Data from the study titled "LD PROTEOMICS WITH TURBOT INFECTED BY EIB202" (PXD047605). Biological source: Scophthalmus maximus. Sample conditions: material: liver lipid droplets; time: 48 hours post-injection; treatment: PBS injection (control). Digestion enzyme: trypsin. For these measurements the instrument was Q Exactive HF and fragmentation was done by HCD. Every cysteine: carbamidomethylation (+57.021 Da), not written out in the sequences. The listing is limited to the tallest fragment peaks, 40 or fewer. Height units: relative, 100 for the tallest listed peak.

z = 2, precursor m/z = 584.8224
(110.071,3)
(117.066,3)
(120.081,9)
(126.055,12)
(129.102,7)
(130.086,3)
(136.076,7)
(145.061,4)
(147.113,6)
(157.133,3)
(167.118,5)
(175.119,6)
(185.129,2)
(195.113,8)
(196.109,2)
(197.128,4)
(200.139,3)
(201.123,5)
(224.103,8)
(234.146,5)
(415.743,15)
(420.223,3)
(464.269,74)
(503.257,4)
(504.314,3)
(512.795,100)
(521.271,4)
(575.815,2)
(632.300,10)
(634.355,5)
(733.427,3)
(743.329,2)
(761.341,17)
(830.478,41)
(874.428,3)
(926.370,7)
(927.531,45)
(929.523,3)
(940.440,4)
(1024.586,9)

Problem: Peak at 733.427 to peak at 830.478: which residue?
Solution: It works out to 97.051, which fits proline (P) (residue mass 97.053).

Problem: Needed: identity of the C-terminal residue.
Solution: Lysine, symbol K.

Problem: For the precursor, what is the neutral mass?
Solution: 1167.630 Da, where the mass equals 2 times (m/z − 1.00728).

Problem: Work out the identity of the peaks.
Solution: 147.113 = y1, 234.146 = y2, 420.223 = y3, 521.271 = y4, 634.355 = y5, 733.427 = y6, 830.478 = y7, 415.743 = y7²⁺, 927.531 = y8, 464.269 = y8²⁺, 1024.586 = y9, 512.795 = y9²⁺, 145.061 = b2, 129.102 = y1-H2O, 130.086 = y1-NH3, 503.257 = y4-H2O, 224.103 = b3-H2O, 117.066 = a2, 575.815 = prec-H2O²⁺, 167.118 = internal PP-CO, 195.113 = internal PP, 197.128 = internal PV, 504.314 = internal PPPVI

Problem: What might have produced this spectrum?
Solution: GSPPPVITWSK
Conf.: confident

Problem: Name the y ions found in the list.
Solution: y1, y2, y3, y4, y5, y6, y7, y8 and y9.

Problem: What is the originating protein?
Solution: CD97 antigen-like (F2P81_010533, A0A6A4SY42), residues 182 to 192 (not unique: other genes encoding it, 2).